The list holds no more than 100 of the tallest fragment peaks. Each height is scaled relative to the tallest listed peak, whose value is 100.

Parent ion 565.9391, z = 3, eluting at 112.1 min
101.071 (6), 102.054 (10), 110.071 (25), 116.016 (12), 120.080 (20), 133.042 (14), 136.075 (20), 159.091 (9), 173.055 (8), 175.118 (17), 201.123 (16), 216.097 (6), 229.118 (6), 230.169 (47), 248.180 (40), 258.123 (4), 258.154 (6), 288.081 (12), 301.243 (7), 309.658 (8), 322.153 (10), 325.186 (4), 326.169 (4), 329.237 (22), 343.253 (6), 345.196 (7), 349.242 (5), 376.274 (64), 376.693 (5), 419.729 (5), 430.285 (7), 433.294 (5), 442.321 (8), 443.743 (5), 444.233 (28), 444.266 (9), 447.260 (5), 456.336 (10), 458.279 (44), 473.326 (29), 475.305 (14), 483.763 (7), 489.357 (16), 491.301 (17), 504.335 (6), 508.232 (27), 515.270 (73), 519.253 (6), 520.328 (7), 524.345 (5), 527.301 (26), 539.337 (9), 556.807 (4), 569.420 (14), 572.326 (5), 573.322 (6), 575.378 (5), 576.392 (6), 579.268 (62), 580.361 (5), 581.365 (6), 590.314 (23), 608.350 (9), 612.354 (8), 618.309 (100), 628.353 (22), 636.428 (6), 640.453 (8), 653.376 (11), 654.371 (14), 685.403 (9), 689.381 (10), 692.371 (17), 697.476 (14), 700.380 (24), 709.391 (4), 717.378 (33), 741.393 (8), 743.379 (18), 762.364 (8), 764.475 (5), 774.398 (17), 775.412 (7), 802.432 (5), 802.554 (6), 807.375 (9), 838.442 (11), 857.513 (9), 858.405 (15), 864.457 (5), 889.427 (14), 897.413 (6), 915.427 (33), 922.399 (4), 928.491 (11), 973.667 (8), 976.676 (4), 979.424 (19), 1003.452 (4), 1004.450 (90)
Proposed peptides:
  [+229.1629]-VEC[+57.0215]VGDDIAWM[+15.9949]R 99%
Calculated monoisotopic mass: 1694.7959 Da | Mass error: -0.3 ppm | Bond coverage: 11 of 11 | Protein match: phosphoenolpyruvate carboxykinase (GTP) (PCK2, A0ABI7ZXR9) | Residues: 323-334 | Precursor neutral mass: 1694.795 Da
Assigned peaks: 102.05 [E immonium] | 133.04 [C(cam) immonium] | 159.09 [W immonium] | 175.12 [y1] | 230.17 [whole tag] | 258.15 [y2-64] | 288.08 [GDD internal] | 301.24 [a1] | 322.15 [y2] | 329.24 [b1] | 430.29 [a2] | 444.23 [y3-64] | 458.28 [b2] | 508.23 [y3] | 515.27 [y4-64] | 579.27 [y4] | 590.31 [a3] | 618.31 [b3] | 628.35 [y5-64] | 689.38 [a4] | 717.38 [b4] | 743.38 [y6-64] | 774.40 [b5] | 807.38 [y6] | 858.41 [y7-64] | 889.43 [b6] | 915.43 [y8-64] | 922.40 [y7] | 979.42 [y8] | 1004.45 [b7]

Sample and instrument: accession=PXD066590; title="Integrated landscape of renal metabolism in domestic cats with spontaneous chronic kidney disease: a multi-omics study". The sample derives from Felis catus. Sample details: material: kidney cortex. The peptides result from digestion with trypsin. The mass spectrometer was Orbitrap Fusion Lumos.